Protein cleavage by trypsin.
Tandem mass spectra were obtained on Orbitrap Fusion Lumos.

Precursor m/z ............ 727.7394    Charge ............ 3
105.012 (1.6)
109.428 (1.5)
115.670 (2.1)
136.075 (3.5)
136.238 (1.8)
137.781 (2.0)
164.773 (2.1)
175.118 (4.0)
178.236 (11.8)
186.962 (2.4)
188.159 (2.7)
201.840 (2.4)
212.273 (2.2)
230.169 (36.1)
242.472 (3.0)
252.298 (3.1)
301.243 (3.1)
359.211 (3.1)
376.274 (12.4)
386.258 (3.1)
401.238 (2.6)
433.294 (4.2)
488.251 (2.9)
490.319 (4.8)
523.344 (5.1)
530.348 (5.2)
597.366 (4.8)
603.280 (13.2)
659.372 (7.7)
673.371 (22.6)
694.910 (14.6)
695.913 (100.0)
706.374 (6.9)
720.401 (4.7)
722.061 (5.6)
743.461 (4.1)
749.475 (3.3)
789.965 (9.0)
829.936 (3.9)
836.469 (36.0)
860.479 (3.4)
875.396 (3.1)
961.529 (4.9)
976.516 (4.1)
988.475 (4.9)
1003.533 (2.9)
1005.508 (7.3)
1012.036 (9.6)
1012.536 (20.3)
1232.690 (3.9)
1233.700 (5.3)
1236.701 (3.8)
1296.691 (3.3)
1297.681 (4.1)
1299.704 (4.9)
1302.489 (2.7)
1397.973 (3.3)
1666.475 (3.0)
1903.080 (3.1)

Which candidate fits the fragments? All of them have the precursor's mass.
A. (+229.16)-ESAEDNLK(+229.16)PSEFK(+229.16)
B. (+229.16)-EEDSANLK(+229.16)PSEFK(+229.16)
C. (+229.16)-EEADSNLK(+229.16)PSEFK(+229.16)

(+229.16)-EEDSANLK(+229.16)PSEFK(+229.16) (B). For the b and y ions, the match counts are 9 for A, 12 for B and 10 for C.

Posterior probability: 99%
Peak labels: 230.169 (tag ion); 359.211 (b1); 376.274 (y1); 488.251 (b2); 523.344 (y2); 597.366 (y6^2); 603.280 (b3); 673.371 (b8^2); 722.061 (prec-NH3^3); 789.965 (y10^2); 829.936 (b11^2); 836.469 (y5); 875.396 (b6); 988.475 (b7)